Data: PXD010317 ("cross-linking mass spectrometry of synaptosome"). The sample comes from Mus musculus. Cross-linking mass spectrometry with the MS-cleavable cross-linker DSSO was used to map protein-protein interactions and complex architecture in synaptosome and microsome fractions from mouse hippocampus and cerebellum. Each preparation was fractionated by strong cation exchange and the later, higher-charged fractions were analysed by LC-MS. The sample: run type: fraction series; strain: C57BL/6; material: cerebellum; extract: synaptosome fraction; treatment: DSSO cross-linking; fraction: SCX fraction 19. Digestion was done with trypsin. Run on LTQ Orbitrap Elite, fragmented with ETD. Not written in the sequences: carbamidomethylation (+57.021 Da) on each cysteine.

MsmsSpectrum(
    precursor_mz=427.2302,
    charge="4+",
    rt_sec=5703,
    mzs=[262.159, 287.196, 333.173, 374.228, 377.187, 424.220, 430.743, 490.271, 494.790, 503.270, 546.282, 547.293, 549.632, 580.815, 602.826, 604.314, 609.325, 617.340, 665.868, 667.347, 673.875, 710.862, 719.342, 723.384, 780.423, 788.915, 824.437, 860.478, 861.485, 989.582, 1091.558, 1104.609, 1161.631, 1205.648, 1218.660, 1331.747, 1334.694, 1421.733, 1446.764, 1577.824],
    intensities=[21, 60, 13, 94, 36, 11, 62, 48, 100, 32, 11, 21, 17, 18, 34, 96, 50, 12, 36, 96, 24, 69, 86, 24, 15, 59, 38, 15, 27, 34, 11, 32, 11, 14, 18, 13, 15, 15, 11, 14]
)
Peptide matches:
* MLDIGGDKFPLESRK, near certain
Mods: none | Mass error: +2.8 ppm | Share of listed intensity explained: 87% | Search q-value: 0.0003 | Protein's organism: Mus musculus | Neutral mass: 1704.892 Da | Stretches of unproven order: M1-L2, F9-P10
Explained peaks: 287.196 is z2 +RK, 374.228 is z3 +S, 503.270 is z4 +E, 860.478 is z7 +FPL, 430.743 is z7(2+), 494.790 is z8(2+) +K, 580.815 is z10(2+) +GD, 609.325 is z11(2+) +G, 665.868 is z12(2+) +I, 723.384 is z13(2+) +D, 262.159 is c2 +ML, 377.187 is c3 +D, 490.271 is c4 +I, 547.293 is c5 +G, 604.314 is c6 +G, 719.342 is c7 +D, 424.220 is c8(2+) +K, 1091.558 is c10 +FP, 546.282 is c10(2+), 602.826 is c11(2+) +L, 667.347 is c12(2+) +E, 710.862 is c13(2+) +S, 788.915 is c14(2+) +R, 861.485 is z7+1, 989.582 is z8+1, 1104.609 is z9+1, 1161.631 is z10+1, 1218.660 is z11+1, 1446.764 is z13+1